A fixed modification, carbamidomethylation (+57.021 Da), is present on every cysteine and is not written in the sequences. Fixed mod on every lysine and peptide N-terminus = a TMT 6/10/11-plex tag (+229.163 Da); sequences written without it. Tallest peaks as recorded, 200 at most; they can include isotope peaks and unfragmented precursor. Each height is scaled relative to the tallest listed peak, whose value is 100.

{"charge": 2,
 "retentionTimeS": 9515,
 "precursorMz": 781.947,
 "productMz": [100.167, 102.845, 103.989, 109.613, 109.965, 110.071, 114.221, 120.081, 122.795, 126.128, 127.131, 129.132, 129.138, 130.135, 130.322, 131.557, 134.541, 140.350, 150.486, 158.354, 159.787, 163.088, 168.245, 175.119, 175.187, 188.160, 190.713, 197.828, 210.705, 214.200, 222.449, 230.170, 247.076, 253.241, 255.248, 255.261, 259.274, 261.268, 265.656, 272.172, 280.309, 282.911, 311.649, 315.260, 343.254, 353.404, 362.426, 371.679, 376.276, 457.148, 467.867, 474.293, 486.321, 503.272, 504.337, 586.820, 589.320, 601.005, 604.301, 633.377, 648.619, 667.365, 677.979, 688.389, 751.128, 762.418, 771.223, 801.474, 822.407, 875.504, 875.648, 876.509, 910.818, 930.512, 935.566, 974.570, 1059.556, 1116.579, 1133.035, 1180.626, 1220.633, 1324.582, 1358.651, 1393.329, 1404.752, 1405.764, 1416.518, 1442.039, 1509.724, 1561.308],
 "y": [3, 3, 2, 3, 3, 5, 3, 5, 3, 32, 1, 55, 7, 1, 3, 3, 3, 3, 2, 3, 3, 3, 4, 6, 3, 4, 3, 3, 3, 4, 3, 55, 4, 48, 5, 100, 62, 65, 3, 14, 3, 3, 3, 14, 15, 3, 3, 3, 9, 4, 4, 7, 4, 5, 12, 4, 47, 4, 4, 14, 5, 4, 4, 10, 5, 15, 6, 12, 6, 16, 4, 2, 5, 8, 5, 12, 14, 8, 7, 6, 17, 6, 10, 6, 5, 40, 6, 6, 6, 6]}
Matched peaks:
  126.13 reporter ion
  127.13 reporter ion
  129.13 reporter ion
  129.14 reporter ion
  130.14 reporter ion
  230.17 intact tag
  315.26 a1
  343.25 b1
  376.28 y1
  474.29 b2
  486.32 y3-H2O
  504.34 y3
  589.32 b3
  633.38 y4
  688.39 b4
  762.42 y5
  801.47 b5
  875.50 y6
  876.51 y6 isotope
  930.51 b6
  974.57 y7
  1059.56 b7
  1116.58 b8
  1220.63 y9
Potential peptides:
1) IMDVLEEGAK, 99%
Calculated monoisotopic mass: 1561.8791 Da | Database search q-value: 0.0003 | From protein: Uncharacterized protein (MGAL_10B024051, A0A8B6H8Q8) | Protein's organism: Mytilus galloprovincialis

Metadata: Organism: Mytilus galloprovincialis. Experimental condition: run type: fraction series; material: gills; mixed conditions: control, solvent control (acetone) and TDCPP 10 µg/L at 7 and 28 days; extract: high pH reversed-phase peptide fraction; fraction: fraction 4. Proteins were proteolysed with trypsin. The spectra were recorded on LTQ Orbitrap Elite.